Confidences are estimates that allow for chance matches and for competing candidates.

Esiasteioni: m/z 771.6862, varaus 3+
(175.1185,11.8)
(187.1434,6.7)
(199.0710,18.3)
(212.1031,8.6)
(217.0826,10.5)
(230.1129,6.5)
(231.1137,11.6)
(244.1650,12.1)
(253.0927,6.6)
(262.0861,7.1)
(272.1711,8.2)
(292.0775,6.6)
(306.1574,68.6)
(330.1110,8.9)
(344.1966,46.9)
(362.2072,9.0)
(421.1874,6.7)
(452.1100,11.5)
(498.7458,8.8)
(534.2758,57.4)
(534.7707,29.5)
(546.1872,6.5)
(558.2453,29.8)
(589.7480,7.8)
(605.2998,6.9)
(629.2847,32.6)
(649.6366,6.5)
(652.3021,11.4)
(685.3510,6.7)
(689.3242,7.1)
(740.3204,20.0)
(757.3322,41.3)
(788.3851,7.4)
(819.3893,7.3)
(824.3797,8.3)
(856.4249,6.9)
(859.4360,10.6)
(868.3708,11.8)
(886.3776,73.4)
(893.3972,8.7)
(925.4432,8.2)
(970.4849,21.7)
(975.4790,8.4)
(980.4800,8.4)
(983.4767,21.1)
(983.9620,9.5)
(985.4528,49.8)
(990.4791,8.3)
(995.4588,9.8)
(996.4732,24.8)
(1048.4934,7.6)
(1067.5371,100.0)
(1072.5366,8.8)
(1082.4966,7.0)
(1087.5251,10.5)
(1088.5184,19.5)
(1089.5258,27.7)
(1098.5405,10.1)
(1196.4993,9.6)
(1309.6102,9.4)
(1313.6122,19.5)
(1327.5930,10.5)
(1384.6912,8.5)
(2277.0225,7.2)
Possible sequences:
* ESMDTINHASQLVEQAHDMR as its M+1 isotope (90%)
Modifications: none | Chemical formula: C93H150N30O35S2 | Explained intensity: 44% | Protein match: Laminin subunit alpha-4 (LAMA4, Q16363) | Protein positions: 373-392 | Protein's organism: Homo sapiens | Neutral mass: 2312.037 Da (M+1 peak) | Residues whose order the peaks leave open: E1-S2, M3-D4, T5-H8, S10-Q11
Labelled peaks: y1 175.1185, b2-H2O 199.0710, b2 217.0826, HD internal 253.0927, y2 306.1574, b3-H2O 330.1110, y3 421.1874, b5-H2O 546.1872, y4 558.2453, y5 629.2847, y6-NH3 740.3204, y6 757.3322, y7-H2O 868.3708, y7 886.3776, y16++ 925.4432, y8 985.4528, y18++ 1048.4934, y9 1098.5405, b11-H2O 1196.4993, b12-H2O 1309.6102, y11 1313.6122, b12 1327.5930, y12 1384.6912

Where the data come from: Biological source: Homo sapiens. Experimental condition: material: omental adipose tissue; method: label-free, Q Exactive. Digestion was done with trypsin. Precursors were fragmented using HCD.